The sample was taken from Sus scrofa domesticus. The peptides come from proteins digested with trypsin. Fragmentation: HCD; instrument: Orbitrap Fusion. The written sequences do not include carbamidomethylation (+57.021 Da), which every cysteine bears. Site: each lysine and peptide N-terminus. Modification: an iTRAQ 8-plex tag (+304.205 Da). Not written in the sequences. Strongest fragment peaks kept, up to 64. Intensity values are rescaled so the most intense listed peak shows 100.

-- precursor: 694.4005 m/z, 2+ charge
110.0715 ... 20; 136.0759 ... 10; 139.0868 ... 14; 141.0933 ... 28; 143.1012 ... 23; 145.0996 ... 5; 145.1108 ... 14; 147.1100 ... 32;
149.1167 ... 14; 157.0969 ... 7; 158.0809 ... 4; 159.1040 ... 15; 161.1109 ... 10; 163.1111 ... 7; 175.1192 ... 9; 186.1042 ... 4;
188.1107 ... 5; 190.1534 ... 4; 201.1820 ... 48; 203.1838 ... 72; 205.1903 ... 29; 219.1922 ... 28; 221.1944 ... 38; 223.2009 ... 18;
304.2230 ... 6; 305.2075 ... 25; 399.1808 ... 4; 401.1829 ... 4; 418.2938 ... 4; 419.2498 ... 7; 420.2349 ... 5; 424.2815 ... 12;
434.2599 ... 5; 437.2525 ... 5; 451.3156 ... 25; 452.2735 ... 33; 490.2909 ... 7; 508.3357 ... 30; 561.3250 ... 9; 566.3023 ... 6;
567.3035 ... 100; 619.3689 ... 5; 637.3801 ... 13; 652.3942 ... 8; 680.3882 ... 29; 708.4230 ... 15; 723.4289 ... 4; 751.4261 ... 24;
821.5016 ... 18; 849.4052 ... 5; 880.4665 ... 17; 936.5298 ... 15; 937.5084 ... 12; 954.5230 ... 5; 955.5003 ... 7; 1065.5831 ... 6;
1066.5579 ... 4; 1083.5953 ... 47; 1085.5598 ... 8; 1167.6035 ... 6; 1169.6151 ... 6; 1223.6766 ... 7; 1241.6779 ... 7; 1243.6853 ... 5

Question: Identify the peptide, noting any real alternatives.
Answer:
  FDLAEGK, very high

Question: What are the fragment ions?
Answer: 424.2815 is a1; 451.3156 is y1; 452.2735 is b1; 508.3357 is y2; 567.3035 is b2; 619.3689 is y3-H2O; 637.3801 is y3; 652.3942 is a3; 680.3882 is b3; 708.4230 is y4; 723.4289 is a4; 751.4261 is b4; 821.5016 is y5; 880.4665 is b5; 936.5298 is y6

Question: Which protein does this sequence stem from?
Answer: Myomesin-1 (MYOM1, A0A480KXA1), residues 668 to 674; it is shared, with other genes numbering 7.

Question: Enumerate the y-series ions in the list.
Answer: y1, y2, y3, y4, y5 and y6.

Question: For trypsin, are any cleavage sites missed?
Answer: No, none.

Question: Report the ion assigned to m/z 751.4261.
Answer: The peak at m/z 751.4261 is b4: the first 4 residues (FDLA), charge 1+.